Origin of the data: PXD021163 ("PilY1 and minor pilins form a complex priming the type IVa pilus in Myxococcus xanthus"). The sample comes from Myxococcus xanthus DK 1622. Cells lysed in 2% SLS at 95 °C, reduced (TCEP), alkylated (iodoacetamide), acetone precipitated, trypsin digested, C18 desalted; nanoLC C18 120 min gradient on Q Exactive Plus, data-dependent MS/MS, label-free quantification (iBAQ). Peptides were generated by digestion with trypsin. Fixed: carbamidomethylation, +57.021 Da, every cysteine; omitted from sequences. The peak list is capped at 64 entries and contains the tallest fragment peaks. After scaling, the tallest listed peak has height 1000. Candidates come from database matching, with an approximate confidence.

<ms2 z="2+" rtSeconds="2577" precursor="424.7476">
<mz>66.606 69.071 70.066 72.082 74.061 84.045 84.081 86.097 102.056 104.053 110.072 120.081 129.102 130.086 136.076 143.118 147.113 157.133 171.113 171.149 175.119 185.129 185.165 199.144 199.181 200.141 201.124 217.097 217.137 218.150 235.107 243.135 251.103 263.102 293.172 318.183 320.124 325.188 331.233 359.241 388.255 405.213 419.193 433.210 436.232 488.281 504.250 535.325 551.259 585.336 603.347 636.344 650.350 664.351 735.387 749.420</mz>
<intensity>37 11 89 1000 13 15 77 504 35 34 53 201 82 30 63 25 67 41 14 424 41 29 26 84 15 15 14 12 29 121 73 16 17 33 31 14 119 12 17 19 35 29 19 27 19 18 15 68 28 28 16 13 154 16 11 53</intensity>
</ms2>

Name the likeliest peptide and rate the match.
VVDFGIAK
Match probability: 99%

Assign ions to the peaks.
| m/z | ion |
|---|---|
| 72.082 | immonium V |
| 84.081 | immonium K-NH3 |
| 86.097 | immonium L/I |
| 120.081 | immonium F |
| 129.102 | y1-H2O |
| 130.086 | y1-NH3 |
| 143.118 | int(GI-CO) |
| 147.113 | y1 |
| 157.133 | int(IA-CO) |
| 171.113 | int(GI) |
| 171.149 | a2 |
| 185.129 | int(IA) |
| 199.144 | b2 |
| 200.141 | y2-H2O |
| 201.124 | y2-NH3 |
| 218.150 | y2 |
| 235.107 | int(DF-CO) |
| 263.102 | int(DF) |
| 318.183 | int(FGI) |
| 320.124 | int(DFG) |
| 331.233 | y3 |
| 388.255 | y4 |
| 419.193 | int(VDFG) |
| 433.210 | int(DFGI) |
| 535.325 | y5 |
| 650.350 | y6 |
| 749.420 | y7 |

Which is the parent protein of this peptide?
Serine/threonine-protein kinase pkn6 (pkn6, P54738), residues 159 to 166; the same sequence is also encoded elsewhere (other genes: 5).

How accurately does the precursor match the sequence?
The calculated m/z comes out at 424.7475, for an error of +0.3 ppm.